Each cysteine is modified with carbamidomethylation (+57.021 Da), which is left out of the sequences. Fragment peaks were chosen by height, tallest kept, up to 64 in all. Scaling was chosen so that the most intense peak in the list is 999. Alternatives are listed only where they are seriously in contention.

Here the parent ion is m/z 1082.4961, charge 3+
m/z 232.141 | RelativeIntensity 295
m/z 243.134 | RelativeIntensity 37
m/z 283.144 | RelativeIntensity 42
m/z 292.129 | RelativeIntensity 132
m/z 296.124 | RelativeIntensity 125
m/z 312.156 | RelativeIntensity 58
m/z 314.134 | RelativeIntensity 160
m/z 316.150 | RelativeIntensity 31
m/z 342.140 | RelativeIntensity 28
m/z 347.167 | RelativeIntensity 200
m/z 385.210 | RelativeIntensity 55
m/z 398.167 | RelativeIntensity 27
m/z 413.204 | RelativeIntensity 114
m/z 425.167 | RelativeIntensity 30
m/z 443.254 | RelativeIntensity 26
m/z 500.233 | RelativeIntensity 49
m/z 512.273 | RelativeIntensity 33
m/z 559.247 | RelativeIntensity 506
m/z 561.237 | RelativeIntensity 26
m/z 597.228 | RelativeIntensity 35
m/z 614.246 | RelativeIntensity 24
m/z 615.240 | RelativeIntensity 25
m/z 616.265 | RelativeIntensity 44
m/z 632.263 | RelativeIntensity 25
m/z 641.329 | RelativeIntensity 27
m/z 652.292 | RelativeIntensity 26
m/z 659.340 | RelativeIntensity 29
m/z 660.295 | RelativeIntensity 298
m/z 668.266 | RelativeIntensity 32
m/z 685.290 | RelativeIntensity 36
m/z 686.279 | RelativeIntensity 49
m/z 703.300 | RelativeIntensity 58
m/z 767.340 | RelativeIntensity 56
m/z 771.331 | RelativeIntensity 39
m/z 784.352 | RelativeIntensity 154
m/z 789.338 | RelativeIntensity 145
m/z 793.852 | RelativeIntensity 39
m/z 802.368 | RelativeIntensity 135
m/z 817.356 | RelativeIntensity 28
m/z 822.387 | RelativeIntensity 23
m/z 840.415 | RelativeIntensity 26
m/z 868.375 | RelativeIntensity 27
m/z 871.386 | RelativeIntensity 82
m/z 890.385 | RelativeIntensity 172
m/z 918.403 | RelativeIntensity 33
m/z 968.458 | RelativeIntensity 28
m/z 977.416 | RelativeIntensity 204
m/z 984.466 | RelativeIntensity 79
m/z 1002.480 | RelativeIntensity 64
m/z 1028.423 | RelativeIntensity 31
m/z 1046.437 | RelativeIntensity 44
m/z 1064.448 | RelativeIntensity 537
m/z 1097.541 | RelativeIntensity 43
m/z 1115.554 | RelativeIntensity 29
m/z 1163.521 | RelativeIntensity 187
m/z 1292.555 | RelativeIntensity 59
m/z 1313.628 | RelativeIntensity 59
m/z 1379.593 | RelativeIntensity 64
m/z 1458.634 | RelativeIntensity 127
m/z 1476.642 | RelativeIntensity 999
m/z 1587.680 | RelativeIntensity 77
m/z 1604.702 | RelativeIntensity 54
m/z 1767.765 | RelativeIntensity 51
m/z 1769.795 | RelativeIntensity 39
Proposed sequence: GSGASNSAAVSILESFYQPSEVSSTETPDDGR
Assignment confidence: 99%
Competing matches: -
Chemical formula: C135H209N37O56
Precursor error: +0.6 ppm
Explained intensity: 87%
Cleavages seen: 18 of 31
Observed mass: 3244.466 Da
Order not fixed by the main ion series: G1-A8, S11-I12, L13-F16, P28-D29, G31-R32
Ion assignments:
* 232.141 = y(2)
* 347.167 = y(3)
* 559.247 = y(5)
* 660.295 = y(6)
* 789.338 = y(7)
* 890.385 = y(8)
* 977.416 = y(9)
* 1064.448 = y(10)
* 1163.521 = y(11)
* 1292.555 = y(12)
* 1379.593 = y(13)
* 1476.642 = y(14)
* 1604.702 = y(15)
* 1767.765 = y(16)
* 632.263 = b(8)
* 703.300 = b(9)
* 802.368 = b(10)
* 1002.480 = b(12)
* 771.331 = y(7)-H2O
* 1046.437 = y(10)-H2O
* 1458.634 = y(14)-H2O
* 1587.680 = y(15)-NH3
* 793.852 = y(15)-H2O^2
* 342.140 = b(5)-H2O
* 615.240 = b(8)-NH3
* 685.290 = b(9)-H2O
* 686.279 = b(9)-NH3
* 784.352 = b(10)-H2O
* 871.386 = b(11)-H2O
* 984.466 = b(12)-H2O
* 1313.628 = b(15)-H2O
* 243.134 = internal-LE
* 292.129 = internal-YQ
* 296.124 = internal-PSE-H2O
* 314.134 = internal-PSE
* 316.150 = internal-SEV
* 398.167 = internal-SFY
* 413.204 = internal-PSEV
* 500.233 = internal-PSEVS

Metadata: The sample material stems from Verticillium dahliae JR2. Recorded for this sample: strain: JR2; material: mycelium; medium: potato dextrose medium; time: 5 days growth; extract: GFP-Trap pull-down eluate. For digestion, trypsin was used. Recorded on Q Exactive HF. Note that fragments of known charge are reported as if singly charged.